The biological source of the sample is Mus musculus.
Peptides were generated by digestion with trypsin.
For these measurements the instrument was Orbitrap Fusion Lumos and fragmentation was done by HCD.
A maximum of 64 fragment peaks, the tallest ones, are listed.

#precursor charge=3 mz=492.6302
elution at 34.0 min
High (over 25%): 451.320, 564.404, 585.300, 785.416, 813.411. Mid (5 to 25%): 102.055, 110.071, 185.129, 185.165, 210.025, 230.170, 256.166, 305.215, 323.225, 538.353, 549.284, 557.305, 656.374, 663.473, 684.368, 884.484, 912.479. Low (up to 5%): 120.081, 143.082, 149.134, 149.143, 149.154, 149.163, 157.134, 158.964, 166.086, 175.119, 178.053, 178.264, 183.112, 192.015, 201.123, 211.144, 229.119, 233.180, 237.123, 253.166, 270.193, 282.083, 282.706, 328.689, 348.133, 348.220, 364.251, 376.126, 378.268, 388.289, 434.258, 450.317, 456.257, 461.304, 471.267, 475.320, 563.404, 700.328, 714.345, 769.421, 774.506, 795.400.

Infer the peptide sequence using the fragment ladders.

Precursor m/z = 492.6302, charge = 3+, neutral mass = 1474.869 Da.

y series, read from the C-terminus, starting from water plus a proton (19.018):
y1 451.320: +432.302 = K(+304.21)
y2 564.404: +113.084 = L/I
y3 663.473: +99.069 = V
Final y -> MH+: 812.40 = residues left unassigned

b ladder, starting at 1.007 for a proton, read from the N-terminus:
b2 270.193: +269.186 = a gap that may be L/I + R (this step gives no order)
b 456.257: +186.064 = a gap that may be W, or A + D, or E + G (this step gives no order)
b 585.300: +129.043 = E
b 684.368: +99.068 = V
b 813.411: +129.043 = E
b 912.479: +99.068 = V
Going from the last b ion to the whole peptide (MH+ minus water): 545.39 = a gap that may be K(+304.21) + L/I (this step gives no order)

These singly charged ions give only part of the sequence: {269.186}{186.064}EVEVLK[TMTpro]. L = Leu or Ile.

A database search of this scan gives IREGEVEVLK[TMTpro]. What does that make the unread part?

IR weighs 269.185, for the gap of 269.186.
EG weighs 186.064, for the gap of 186.064.
Peptide mass: 1474.868 Da (calculated).

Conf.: 0.99
Annotation:
* 102.055 = Imm-E
* 201.123 = internal EV-CO
* 229.119 = internal EV
* 253.166 = b2-NH3
* 270.193 = b2
* 282.706 = y2++
* 305.215 = intact tag
* 451.320 = y1
* 456.257 = b4
* 557.305 = a5
* 564.404 = y2
* 585.300 = b5
* 656.374 = a6
* 663.473 = y3
* 684.368 = b6
* 774.506 = y4-H2O
* 785.416 = a7
* 795.400 = b7-H2O
* 813.411 = b7
* 884.484 = a8
* 912.479 = b8